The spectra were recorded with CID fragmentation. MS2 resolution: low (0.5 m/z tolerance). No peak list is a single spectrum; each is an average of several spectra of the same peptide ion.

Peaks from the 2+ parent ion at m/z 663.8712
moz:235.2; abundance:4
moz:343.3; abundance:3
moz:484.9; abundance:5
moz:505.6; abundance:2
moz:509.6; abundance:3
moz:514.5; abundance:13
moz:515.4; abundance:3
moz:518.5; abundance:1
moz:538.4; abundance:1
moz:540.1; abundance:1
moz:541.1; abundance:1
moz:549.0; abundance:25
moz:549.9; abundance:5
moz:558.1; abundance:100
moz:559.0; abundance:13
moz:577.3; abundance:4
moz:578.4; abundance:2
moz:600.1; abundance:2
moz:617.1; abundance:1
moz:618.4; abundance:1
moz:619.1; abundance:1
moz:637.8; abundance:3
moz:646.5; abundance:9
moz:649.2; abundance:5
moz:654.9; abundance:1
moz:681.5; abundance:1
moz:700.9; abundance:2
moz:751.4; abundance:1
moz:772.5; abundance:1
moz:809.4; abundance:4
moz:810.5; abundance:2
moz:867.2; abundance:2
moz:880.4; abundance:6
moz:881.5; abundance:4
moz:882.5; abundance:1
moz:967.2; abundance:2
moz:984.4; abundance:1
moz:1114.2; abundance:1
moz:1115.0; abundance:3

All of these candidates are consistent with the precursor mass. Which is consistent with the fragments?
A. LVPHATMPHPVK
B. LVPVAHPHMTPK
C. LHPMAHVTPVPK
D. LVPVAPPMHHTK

Final answer: A, LVPHATMPHPVK.

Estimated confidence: 0.99
Fragment matches: y_3 at 343.3 | y_10-H2O^2 at 549.0 | y_10^2 at 558.1 | y_5 at 577.3 | y_5 13C at 578.4 | y_7 at 809.4 | y_7 13C at 810.5 | y_8 at 880.4 | y_8 13C at 881.5